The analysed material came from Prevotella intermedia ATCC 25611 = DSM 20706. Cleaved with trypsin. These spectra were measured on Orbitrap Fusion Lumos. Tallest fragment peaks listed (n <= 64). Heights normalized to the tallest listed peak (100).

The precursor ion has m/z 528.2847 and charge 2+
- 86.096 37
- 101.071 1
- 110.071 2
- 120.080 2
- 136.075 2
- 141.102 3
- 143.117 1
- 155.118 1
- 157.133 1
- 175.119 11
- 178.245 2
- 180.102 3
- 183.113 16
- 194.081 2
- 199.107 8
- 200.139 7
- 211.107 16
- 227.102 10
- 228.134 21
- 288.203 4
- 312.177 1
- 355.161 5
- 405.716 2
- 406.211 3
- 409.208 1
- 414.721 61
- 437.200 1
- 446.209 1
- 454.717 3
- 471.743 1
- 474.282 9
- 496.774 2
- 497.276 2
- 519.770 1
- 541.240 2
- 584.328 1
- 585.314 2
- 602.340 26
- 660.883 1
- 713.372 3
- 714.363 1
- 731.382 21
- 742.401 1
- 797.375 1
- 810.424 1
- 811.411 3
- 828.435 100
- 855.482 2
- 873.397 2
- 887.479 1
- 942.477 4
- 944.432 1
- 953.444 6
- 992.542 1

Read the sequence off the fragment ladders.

A precursor at m/z 528.2847 with charge 2+ means a neutral mass of 1054.555 Da.

Series: y; read from: C-terminus; start: water plus a proton (19.018):
y1 175.119: +156.101 = R
y2 288.203: +113.084 = L/I
y3 474.282: +186.079 = W
y4 602.340: +128.058 = Q
y5 731.382: +129.042 = E
y6 828.435: +97.053 = P
y7 942.477: +114.042 = N
Step from the last y ion to MH+: 113.09 = L/I

The assignment is LNPEQWLR, and calculation gives its mass as 1054.556 Da. The ladders do not distinguish L from I.

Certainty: confident
Annotation:
| m/z | ion |
|---|---|
| 175.119 | y1 |
| 288.203 | y2 |
| 474.282 | y3 |
| 602.340 | y4 |
| 731.382 | y5 |
| 828.435 | y6 |
| 414.721 | y6++ |
| 942.477 | y7 |
| 471.743 | y7++ |
| 228.134 | b2 |
| 584.328 | y4-H2O |
| 585.314 | y4-NH3 |
| 713.372 | y5-H2O |
| 714.363 | y5-NH3 |
| 810.424 | y6-H2O |
| 811.411 | y6-NH3 |
| 405.716 | y6-H2O++ |
| 406.211 | y6-NH3++ |
| 211.107 | b2-NH3 |
| 437.200 | b4-NH3 |
| 200.139 | a2 |
| 519.770 | p-NH3++ |
| 199.107 | internal-PE-CO |
| 227.102 | internal-PE |
| 355.161 | internal-PEQ |
| 541.240 | internal-PEQW |
| 86.096 | imm. L/I |
| 101.071 | imm. Q |